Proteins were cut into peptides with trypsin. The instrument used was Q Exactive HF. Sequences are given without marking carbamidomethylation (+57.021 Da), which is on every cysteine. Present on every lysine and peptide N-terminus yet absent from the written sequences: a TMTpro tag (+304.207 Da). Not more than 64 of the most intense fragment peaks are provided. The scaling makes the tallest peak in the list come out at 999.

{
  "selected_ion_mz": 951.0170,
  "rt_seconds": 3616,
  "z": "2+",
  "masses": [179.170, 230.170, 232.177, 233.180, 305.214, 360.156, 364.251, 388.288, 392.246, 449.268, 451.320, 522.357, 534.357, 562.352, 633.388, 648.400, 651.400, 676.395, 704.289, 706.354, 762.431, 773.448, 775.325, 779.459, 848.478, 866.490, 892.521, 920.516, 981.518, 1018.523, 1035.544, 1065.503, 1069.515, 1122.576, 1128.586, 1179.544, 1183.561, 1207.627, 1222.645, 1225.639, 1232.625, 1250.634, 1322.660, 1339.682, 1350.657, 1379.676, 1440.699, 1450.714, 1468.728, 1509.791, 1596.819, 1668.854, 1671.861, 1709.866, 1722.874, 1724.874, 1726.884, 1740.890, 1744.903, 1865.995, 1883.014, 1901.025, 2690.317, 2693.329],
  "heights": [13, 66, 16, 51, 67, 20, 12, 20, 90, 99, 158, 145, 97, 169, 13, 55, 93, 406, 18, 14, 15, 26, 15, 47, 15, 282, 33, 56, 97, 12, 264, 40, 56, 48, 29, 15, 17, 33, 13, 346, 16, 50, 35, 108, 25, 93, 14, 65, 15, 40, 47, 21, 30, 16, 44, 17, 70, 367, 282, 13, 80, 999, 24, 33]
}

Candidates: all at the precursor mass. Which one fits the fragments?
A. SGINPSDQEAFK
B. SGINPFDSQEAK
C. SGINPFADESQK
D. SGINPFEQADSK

Pick B, SGINPFDSQEAK.

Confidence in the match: 99%
Peak assignments: 451.320 y1; 522.357 y2; 651.400 y3; 779.459 y4; 866.490 y5; 981.518 y6; 1128.586 y7; 1225.639 y8; 1339.682 y9; 1509.791 y11; 392.246 b1; 449.268 b2; 562.352 b3; 676.395 b4; 773.448 b5; 920.516 b6; 1035.544 b7; 1122.576 b8; 1250.634 b9; 1379.676 b10; 1450.714 b11; 633.388 y3-H2O; 762.431 y4-NH3; 848.478 y5-H2O; 1207.627 y8-H2O; 1322.660 y9-NH3; 1018.523 b7-NH3; 1232.625 b9-H2O; 364.251 a1; 534.357 a3; 648.400 a4; 892.521 a6; 1222.645 a9; 1901.025 precursor; 360.156 internal PFD; 704.289 internal PFDSQE; 305.214 cleaved tag